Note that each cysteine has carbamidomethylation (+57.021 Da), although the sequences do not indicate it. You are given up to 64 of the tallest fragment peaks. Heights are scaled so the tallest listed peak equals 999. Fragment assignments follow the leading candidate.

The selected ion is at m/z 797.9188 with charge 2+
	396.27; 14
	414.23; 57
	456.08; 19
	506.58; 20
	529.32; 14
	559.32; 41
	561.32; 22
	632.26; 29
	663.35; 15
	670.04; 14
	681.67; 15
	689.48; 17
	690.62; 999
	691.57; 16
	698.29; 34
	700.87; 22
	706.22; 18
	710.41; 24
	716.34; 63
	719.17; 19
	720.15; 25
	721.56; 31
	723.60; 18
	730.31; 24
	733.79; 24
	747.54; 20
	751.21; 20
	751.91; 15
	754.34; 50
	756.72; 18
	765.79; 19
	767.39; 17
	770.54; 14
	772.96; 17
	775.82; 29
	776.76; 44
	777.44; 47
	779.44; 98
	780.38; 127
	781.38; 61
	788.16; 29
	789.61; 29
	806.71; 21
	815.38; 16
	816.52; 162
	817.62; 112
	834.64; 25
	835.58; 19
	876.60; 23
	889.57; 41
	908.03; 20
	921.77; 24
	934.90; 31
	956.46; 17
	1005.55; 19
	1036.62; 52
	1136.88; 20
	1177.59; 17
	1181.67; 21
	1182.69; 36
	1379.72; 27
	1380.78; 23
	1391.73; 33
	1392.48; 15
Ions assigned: y4 = 414.23, y5 +F = 561.32, y8 +LSQ = 889.57, y9 +F = 1036.62, y12 +PM(ox)V = 1379.72, y12++ = 690.62, y13++ +N = 747.54, b5 = 559.32, b10 = 1181.67, b12 +PL = 1391.73, y12 M+1 = 1380.78
Candidate: TNPM(ox)VFLSQFPLGK
Reliability: near certain
Formula: C74H115N17O20S; Precursor error: +0.3 ppm; Backbone bonds with an ion: 7 of 13; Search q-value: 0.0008; Taxon: Mus musculus; Stretches of unproven order: P3-V5, L7-Q9, P11-L12, G13-K14

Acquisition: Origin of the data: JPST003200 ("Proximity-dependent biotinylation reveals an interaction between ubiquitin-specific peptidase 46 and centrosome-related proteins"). Sample species: Mus musculus. Enzyme used for proteolysis: trypsin. Low-resolution MS/MS; allow 0.5 m/z on fragment masses.